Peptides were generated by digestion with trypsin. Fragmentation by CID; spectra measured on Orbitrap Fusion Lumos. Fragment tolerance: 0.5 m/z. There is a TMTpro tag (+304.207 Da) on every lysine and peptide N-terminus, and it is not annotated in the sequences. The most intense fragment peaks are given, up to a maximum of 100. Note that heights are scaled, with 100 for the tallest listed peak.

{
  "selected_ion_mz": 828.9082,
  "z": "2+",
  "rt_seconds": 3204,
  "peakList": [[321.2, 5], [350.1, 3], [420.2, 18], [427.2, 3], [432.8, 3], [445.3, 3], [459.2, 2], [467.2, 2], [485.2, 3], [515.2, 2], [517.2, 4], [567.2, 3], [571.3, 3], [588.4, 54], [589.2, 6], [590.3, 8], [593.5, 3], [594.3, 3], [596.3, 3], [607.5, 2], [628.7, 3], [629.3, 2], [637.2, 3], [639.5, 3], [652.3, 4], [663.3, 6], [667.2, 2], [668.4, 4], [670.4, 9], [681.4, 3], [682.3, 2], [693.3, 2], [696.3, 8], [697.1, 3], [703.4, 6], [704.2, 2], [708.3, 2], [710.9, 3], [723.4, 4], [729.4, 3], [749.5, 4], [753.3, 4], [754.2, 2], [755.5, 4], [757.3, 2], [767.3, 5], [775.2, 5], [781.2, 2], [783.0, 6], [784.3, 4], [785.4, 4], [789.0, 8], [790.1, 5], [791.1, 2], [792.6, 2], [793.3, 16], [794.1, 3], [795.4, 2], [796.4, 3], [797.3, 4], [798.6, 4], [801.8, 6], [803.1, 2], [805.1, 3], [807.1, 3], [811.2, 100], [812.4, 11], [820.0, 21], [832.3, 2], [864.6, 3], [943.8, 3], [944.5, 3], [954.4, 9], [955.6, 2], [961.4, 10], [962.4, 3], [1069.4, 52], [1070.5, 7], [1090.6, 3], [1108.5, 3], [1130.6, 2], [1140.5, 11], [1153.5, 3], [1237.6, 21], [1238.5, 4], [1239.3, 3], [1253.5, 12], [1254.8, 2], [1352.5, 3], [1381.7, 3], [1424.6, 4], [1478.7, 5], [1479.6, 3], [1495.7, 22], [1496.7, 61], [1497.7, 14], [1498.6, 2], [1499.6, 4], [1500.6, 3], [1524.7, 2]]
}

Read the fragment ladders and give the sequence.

In neutral form, the 2+ precursor at m/z 828.9082 has a mass of 1655.802 Da.

The y ions, taken from the C-terminus, build up from water plus a proton (19.018):
y ion 588.4: +569.4 = a gap, perhaps H + K(+304.21)
y ion 703.4: +115.0 = D
y ion 832.3: +128.9 = E
y ion 961.4: +129.1 = E
y ion 1090.6: +129.2 = E
y ion 1237.6: +147.0 = F
Between the last y ion and the whole peptide (MH+): 419.2 = D with the terminal +304.21

b series, read from the N-terminus, starting from a proton (1.007):
b1 420.2: +419.2 = D with the terminal +304.21
b2 567.2: +147.0 = F
b3 696.3: +129.1 = E
b5 954.4: +258.1 = a gap consistent with E + E
b6 1069.4: +115.0 = D
b7 1140.5: +71.1 = A
b8 1253.5: +113.0 = L/I
b9 1381.7: +128.2 = Q
Taking water and the last b ion from MH+ leaves 257.1 = a gap, perhaps A + W, or E + Q, or R + T

These steps get as far as DFEEEDALQ{257.1}, leaving the gaps open. Leu and Ile weigh the same, so both are written L.

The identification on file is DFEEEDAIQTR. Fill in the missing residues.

The gap of 257.1 is TR, calculated 257.149.
Calculated mass 1655.796 Da; observed 1655.802 Da.

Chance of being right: 99%
Ion assignments: 588.4 [y5] | 1069.4 [b6] | 820.0 [precursor-H2O++] | 1237.6 [y10] | 420.2 [b1] | 1253.5 [b8] | 1140.5 [b7] | 961.4 [y8] | 954.4 [b5] | 696.3 [b3] | 1070.5 [b6 isotope] | 589.2 [y5 isotope] | 703.4 [y6] | 1238.5 [y10 isotope] | 797.3 [a4] | 668.4 [a3] | 567.2 [b2] | 697.1 [b3 isotope] | 944.5 [y8-NH3] | 962.4 [y8 isotope] | 1090.6 [y9] | 571.3 [y5-NH3] | 1381.7 [b9] | 955.6 [b5 isotope] | 832.3 [y7]